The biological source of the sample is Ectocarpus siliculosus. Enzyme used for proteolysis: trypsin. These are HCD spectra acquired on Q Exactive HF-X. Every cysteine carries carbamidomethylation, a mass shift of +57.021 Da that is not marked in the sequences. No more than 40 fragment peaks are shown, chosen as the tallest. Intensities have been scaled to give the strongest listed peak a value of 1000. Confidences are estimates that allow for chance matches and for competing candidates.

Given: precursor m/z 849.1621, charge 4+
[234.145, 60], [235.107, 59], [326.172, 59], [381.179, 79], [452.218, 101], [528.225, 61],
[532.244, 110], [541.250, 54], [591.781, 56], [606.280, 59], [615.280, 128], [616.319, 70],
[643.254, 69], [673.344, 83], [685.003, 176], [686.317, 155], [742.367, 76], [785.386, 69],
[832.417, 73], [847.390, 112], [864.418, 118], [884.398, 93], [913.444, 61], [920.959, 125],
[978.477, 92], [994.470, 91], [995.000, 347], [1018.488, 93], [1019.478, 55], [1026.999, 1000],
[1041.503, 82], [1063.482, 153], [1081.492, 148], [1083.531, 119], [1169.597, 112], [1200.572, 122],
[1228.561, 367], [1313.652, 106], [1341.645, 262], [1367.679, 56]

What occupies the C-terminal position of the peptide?
Lysine, i.e. K.

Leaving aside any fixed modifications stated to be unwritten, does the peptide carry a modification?
Yes, methylation on R2 and oxidation on M27.

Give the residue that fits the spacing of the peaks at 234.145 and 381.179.
Delta = 147.034; match: methionine (M) with oxidation (residue mass 147.035).

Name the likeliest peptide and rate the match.
MR[Methyl]VTQGCFSFLPDLSDDQIKQQVAYAM[Oxidation]SK (prob. 99%)

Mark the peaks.
y18(2+) 1027.00; b10 1228.56; y18-CH4SO(2+) 995.00; b11 1341.65; y18(3+) 685.00; y6 686.32; b9-H2O 1063.48; b9 1081.49; y5 615.28; y16(2+) 920.96; a10 1200.57; y19(2+) 1083.53; y15(2+) 864.42; b7 847.39; y10 1169.60; b9-H2O(2+) 532.24; a11 1313.65; y4 452.22; y18-NH3(2+) 1018.49; y17(2+) 978.48; y9 1041.50; y3 381.18; y15-CH4SO(2+) 832.42; int PDLSDD 643.25; y7 785.39; y8 913.44; y2 234.15; int LPD 326.17; int FS 235.11; b9(2+) 541.25

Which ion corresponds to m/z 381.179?
The peak at m/z 381.179 is assigned to y3, which represents the last 3 residues (MSK), charge 1+.

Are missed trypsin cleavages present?
1 (after K20).